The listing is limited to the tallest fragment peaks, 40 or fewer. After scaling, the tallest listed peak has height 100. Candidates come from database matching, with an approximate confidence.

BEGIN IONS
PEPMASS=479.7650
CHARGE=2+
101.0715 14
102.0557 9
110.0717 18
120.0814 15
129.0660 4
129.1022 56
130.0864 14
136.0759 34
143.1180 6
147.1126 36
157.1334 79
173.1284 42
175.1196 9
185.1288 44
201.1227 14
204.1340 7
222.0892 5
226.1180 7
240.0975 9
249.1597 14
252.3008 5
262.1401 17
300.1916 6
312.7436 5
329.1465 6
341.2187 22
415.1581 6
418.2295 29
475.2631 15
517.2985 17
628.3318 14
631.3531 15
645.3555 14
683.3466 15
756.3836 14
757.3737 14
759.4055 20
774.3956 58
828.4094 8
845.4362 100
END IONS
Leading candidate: IAEQVGVDK [99%]
Formula: C41H71N11O15; Mass error: +2.4 ppm; Share of listed intensity explained: 65%; Observed mass: 957.515 Da; Residues whose order the peaks leave open: G6-V7
Identified fragments:
101.0715: Q immonium
102.0557: E immonium
129.1022: y1-H2O
130.0864: y1-NH3
147.1126: y1
157.1334: a2
185.1288: b2
262.1401: y2
329.1465: int. AEQ
418.2295: y4
517.2985: y5
628.3318: y6-NH3
645.3555: y6
756.3836: y7-H2O
757.3737: y7-NH3
774.3956: y7
828.4094: y8-NH3
845.4362: y8

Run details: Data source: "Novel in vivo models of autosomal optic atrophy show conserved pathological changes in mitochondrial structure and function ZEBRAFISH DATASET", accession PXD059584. The sample derives from Danio rerio. The sample: material: larval heads. Digestion: trypsin. Data were collected on Q Exactive. Note that fragments of known charge are reported as if singly charged.